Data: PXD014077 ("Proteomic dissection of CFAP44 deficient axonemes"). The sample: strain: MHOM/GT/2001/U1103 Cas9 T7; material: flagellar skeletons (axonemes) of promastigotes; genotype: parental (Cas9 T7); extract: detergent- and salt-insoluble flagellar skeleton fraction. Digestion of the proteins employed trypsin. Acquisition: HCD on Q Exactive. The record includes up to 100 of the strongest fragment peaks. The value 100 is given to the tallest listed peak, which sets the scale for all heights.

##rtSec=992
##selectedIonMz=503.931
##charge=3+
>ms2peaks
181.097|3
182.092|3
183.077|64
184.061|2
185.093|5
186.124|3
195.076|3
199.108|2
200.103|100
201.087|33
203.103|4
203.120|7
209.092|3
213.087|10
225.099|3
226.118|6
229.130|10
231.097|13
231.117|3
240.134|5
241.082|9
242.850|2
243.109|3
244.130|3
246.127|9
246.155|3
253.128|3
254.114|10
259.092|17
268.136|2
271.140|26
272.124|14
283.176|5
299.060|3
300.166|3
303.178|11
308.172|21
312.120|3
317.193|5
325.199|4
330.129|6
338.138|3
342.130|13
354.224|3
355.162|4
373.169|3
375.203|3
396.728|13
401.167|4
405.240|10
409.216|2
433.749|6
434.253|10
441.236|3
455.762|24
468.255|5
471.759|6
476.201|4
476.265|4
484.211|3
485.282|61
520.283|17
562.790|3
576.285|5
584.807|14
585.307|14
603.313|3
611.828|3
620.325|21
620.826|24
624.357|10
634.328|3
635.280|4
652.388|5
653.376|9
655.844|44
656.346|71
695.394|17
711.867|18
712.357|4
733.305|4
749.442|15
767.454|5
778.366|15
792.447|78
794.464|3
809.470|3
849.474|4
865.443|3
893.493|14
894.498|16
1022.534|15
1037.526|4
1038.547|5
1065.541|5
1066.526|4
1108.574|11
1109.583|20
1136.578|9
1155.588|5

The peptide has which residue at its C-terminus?
Residue: arginine (R).

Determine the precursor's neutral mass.
From (m/z − 1.00728) × 3 we get 1508.771 Da.

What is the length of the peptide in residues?
It has 15 residues.

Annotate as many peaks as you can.
181.097 int TP-H2O, 182.092 b2-H2O, 183.077 b2-NH3, 199.108 int TP, 200.103 b2, 201.087 int AE, 203.103 int ET-CO, 213.087 int ET-H2O, 229.130 y2-NH3, 231.097 int ET, 240.134 int PAA, 241.082 int EE-H2O, 246.155 y2, 253.128 b3-H2O, 254.114 b3-NH3, 259.092 int EE, 271.140 b3, 272.124 int AAE, 300.166 y3-NH3, 312.120 int AEE-H2O, 317.193 y3, 325.199 int PAR, 330.129 int AEE, 396.728 y8-NH3(2+), 401.167 int AAEE, 405.240 y8(2+), 455.762 y9(2+), 468.255 y5-NH3, 485.282 y5, 520.283 y10(2+), 584.807 y11(2+), 585.307 y11(2+) 13C, 620.325 y12(2+), 620.826 y12(2+) 13C, 624.357 y6-NH3, 655.844 y13(2+), 695.394 y7-NH3, 792.447 y8-NH3, 809.470 y8, 893.493 y9-NH3, 894.498 y9-NH3 13C, 1022.534 y10-NH3

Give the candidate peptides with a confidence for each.
AQAAEETPARPAAAR (99%)

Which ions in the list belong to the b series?
b2 and b3.

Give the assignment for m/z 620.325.
The ion y12(2+) accounts for m/z 620.325: the last 12 residues (AEETPARPAAAR), charge 2+.

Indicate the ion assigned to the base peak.
The ion observed at m/z 200.103 is b2. It represents the first 2 residues (AQ), charge 1+.